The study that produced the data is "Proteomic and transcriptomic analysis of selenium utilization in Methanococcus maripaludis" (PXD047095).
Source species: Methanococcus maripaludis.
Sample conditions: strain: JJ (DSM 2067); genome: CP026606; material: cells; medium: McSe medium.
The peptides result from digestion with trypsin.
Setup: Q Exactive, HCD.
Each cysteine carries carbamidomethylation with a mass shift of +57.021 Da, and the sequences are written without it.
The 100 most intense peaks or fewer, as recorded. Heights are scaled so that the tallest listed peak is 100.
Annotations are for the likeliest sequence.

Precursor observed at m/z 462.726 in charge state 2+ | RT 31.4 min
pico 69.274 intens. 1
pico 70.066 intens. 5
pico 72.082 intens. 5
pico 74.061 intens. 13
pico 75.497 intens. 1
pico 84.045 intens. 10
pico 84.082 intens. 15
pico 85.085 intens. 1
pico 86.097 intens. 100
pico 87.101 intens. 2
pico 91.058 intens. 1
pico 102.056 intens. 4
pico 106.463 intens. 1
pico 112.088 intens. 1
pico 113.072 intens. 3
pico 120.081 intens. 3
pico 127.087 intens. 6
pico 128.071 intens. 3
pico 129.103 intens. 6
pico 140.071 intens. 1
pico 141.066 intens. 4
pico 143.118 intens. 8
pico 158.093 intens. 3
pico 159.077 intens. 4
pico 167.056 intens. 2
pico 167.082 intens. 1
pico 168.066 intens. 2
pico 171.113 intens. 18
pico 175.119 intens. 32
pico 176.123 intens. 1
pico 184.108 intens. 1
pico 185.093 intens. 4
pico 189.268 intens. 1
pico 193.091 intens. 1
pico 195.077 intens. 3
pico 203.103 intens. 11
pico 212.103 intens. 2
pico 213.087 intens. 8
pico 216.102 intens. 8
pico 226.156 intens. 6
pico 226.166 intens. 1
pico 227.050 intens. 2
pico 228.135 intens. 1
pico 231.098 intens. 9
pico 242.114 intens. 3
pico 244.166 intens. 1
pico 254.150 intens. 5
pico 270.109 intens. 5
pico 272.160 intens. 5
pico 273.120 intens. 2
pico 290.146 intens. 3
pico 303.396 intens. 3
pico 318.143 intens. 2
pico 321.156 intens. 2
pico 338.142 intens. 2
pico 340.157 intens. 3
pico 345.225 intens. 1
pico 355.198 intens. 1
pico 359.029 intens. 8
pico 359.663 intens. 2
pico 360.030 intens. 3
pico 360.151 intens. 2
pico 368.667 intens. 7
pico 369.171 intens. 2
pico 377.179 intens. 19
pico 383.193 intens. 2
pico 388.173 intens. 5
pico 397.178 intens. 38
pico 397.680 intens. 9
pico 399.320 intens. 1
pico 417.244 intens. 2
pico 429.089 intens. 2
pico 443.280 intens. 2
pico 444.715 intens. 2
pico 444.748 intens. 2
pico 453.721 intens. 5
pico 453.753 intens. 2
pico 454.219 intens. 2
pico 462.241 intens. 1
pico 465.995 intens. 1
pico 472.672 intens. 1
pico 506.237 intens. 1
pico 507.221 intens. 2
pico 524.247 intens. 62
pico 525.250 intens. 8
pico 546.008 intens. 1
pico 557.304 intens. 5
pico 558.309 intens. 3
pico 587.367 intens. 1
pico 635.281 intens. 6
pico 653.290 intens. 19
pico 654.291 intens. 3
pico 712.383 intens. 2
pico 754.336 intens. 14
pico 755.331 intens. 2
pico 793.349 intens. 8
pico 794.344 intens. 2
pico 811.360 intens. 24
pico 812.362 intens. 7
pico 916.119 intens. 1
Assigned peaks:
74.061	imm. T
84.045	imm. E-H2O
86.097	imm. L/I
87.101	imm. L/I isotope
102.056	imm. E
112.088	imm. R-NH3
120.081	imm. F
141.066	int. GT-H2O
143.118	a2+
158.093	y1-NH3+
159.077	int. GT
171.113	b2+
175.119	y1+
176.123	y1+ isotope
203.103	int. TE-CO
213.087	int. TE-H2O
231.098	int. TE
244.166	a3+
254.150	b3-H2O+
272.160	b3+
273.120	y2-NH3+
290.146	y2+
318.143	y5-H2O++
360.151	y3-NH3+
368.667	y6-H2O++
369.171	y6-H2O++ isotope
377.179	y3+
383.193	b4-H2O+
397.178	y7-H2O++
397.680	y7-H2O++ isotope
453.721	precursor-H2O++
454.219	precursor-H2O++ isotope
506.237	y4-H2O+
507.221	y4-NH3+
524.247	y4+
525.250	y4+ isotope
635.281	y5-H2O+
653.290	y5+
654.291	y5+ isotope
754.336	y6+
793.349	y7-H2O+
811.360	y7+
812.362	y7+ isotope
Assignment: LGTEFSDR
Est. probability: 99%
Next best: n/a
Molecular formula: C39H61N11O15
Monoisotopic mass: 923.4349 Da
Share of listed intensity explained: 76%
Order not shown by the fragments: none